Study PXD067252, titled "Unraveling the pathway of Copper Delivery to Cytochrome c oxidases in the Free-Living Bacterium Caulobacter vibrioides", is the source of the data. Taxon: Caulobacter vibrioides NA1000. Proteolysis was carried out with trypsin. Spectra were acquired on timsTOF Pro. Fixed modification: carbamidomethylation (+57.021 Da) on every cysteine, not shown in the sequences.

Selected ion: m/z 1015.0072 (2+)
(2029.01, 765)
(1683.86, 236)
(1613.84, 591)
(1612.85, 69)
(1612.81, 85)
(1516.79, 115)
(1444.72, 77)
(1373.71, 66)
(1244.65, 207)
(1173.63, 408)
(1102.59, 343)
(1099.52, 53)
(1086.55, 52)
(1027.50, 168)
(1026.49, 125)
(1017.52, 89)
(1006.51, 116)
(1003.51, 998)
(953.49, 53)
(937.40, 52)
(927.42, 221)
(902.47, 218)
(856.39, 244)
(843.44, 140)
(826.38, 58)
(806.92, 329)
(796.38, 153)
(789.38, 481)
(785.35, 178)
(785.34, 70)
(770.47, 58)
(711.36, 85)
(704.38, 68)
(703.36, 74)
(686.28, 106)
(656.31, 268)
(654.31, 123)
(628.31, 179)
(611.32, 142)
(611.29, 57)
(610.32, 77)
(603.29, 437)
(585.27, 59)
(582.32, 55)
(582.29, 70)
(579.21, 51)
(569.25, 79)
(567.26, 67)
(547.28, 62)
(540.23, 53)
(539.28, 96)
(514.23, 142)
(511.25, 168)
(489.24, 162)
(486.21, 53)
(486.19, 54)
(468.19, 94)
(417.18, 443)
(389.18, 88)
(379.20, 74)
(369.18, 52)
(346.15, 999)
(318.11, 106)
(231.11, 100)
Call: VMDAPAAEAAVTLSVNGQER - 0.99
PTMs: none; Calculated monoisotopic mass: 2027.9946 Da; Mass error: +2.6 ppm; Intensity explained: 68%; Cleavages seen: 13 of 19; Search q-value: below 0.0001; Protein's organism: Caulobacter vibrioides; Order not fixed by the main ion series: V1-D3, S14-V15, G17-R20
Annotation: b(3) (346.15), internal PAAE (369.18), b(4) (417.18), y(4) (489.24), b(5) (514.23), b(6)-18 (567.26), b(6) (585.27), y(5) (603.29), a(7) (628.31), b(7) (656.31), b(8) (785.35), y(7) (789.38), y(16)^2 (806.92), b(9) (856.39), y(8) (902.47), b(10) (927.42), y(9) (1003.51), parent-17^2 (1006.51), b(11) (1026.49), y(10) (1102.59), y(11) (1173.63), y(12) (1244.65), y(13) (1373.71), y(14) (1444.72), y(16) (1612.85), y(17) (1683.86), parent (2029.01)